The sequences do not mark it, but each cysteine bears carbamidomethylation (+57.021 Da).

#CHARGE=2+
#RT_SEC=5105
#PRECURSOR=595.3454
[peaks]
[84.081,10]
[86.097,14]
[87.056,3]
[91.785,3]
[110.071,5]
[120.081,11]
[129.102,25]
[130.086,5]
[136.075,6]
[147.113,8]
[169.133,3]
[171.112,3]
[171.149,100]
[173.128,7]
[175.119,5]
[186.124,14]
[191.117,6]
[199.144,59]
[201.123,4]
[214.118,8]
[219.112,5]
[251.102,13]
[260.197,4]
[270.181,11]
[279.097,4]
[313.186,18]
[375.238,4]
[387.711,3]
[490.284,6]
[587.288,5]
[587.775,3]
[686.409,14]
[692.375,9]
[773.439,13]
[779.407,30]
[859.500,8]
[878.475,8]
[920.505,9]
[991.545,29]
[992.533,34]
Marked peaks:
m/z 147.113: y1
m/z 260.197: y2
m/z 490.284: y4
m/z 686.409: y6
m/z 773.439: y7
m/z 920.505: y8
m/z 991.545: y9
m/z 199.144: b2
m/z 270.181: b3
m/z 129.102: y1-H2O
m/z 130.086: y1-NH3
m/z 171.149: a2
m/z 171.112: int. VA
m/z 173.128: int. VT-CO
m/z 191.117: int. AF-CO
m/z 201.123: int. VT
m/z 219.112: int. AF
m/z 84.081: imm K-NH3
m/z 86.097: imm L/I
m/z 120.081: imm F
Likeliest peptide: VVAFSPVTELK
P(correct): 99%
Mods: none
Calculated monoisotopic mass: 1188.6754 Da
Error: +0.7 ppm
Bonds covered: 7 of 10
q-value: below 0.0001
Species: Mus musculus
Measured neutral mass: 1188.676 Da
Probably mixed in: VVNVSSMVSLR (2+), giving y1 175.119, b3 313.186, y3 375.238, y6 692.375, y7 779.407, y8 878.475

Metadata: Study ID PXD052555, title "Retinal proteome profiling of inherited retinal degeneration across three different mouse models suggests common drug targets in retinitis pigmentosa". The biological source of the sample is Mus musculus. Sample details: material: retina; genotype: wild type; health: healthy; time: postnatal day 38; setting: dark rearing to postnatal day 28, then cyclic light rearing for 9 days; sex: male. Proteins were cut into peptides with trypsin. Setup: Q Exactive, HCD.